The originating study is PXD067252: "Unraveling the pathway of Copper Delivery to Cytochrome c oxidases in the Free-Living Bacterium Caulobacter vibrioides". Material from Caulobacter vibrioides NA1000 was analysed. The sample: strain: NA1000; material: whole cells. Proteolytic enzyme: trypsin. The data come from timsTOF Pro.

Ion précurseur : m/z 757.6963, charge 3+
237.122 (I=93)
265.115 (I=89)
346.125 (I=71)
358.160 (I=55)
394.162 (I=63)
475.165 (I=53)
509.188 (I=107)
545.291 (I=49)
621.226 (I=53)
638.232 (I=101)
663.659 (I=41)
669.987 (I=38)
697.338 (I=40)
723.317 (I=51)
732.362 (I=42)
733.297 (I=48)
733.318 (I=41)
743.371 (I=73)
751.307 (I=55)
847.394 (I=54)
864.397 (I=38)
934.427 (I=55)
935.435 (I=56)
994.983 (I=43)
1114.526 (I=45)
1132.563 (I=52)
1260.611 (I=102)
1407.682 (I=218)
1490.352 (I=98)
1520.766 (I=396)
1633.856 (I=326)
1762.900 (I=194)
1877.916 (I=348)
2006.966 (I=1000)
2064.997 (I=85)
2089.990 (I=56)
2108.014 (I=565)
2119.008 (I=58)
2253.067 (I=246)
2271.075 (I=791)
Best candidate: YTEDEILFQVVSDDREGQK, probability 0.99
PTMs: none
Formula: C98H151N25O37
Calculated monoisotopic mass: 2270.0703 Da
Precursor mass error: -1.4 ppm
Share of listed intensity explained: 86%
Cleavages seen: 12 of 18
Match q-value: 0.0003
Source protein: DUF2491 domain-containing protein (CCNA_02449, A0A0H3C9T3)
Protein's organism: Caulobacter vibrioides
Measured neutral mass: 2270.067 Da
Termini: one end was not made by the enzyme
Fragment annotation: a2 (237.122), b2 (265.115), internal TED (346.125), internal DEI (358.160), b3 (394.162), internal TEDE (475.165), b4 (509.188), b5 (638.232), a6 (723.317), y6 (732.362), b6-18 (733.297), b6 (751.307), y7 (847.394), b7 (864.397), y8 (934.427), y8 M+1 (935.435), y17-18^2+ (994.983), y10 (1132.563), y11 (1260.611), y12 (1407.682), y13 (1520.766), y14 (1633.856), y15 (1762.900), y16 (1877.916), y17 (2006.966), y18-18 (2089.990), y18 (2108.014), p (2271.075)